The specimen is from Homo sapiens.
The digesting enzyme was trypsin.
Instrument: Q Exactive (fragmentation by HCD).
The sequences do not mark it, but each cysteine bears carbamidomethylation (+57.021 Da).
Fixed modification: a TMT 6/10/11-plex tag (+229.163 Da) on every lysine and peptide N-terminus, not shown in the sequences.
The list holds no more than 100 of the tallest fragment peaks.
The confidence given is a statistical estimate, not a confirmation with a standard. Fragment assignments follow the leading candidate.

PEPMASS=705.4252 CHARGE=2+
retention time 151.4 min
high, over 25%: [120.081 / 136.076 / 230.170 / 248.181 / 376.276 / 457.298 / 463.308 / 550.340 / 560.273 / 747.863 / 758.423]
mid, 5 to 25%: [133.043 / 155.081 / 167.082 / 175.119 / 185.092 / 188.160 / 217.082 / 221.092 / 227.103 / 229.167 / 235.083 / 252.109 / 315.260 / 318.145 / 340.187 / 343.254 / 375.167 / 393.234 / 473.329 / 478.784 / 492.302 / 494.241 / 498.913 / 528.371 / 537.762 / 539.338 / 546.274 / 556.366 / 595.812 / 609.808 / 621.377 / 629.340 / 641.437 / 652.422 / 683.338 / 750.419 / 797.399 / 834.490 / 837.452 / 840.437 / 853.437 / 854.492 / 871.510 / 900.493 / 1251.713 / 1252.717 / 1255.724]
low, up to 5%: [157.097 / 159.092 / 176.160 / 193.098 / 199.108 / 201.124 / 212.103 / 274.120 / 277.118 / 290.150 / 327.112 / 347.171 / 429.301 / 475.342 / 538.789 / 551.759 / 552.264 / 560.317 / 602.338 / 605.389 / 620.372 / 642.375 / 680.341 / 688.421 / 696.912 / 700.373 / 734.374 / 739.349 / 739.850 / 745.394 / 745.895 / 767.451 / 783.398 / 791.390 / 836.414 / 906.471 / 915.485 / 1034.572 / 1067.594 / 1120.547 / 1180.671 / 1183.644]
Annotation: [(136.076, "imm(Y)"), (230.170, "intact tag"), (315.260, "a1+"), (343.254, "b1+"), (376.276, "y1+"), (429.301, "a2+"), (457.298, "b2+"), (528.371, "a3+"), (539.338, "y2+"), (556.366, "b3+"), (652.422, "y3+"), (696.912, "precursor-NH3++"), (750.419, "y4-NH3+"), (758.423, "b5+"), (767.451, "y4+"), (837.452, "y5-NH3+"), (871.510, "b6+"), (1034.572, "b7+"), (1067.594, "y7+")]
Match: LNVSDLYK [0.99]
Chemical formula: C59[13C]8H110N12[15N]2O18
Precursor mass error: +1.9 ppm
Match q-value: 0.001
Organism: Homo sapiens
Order taken from the database: none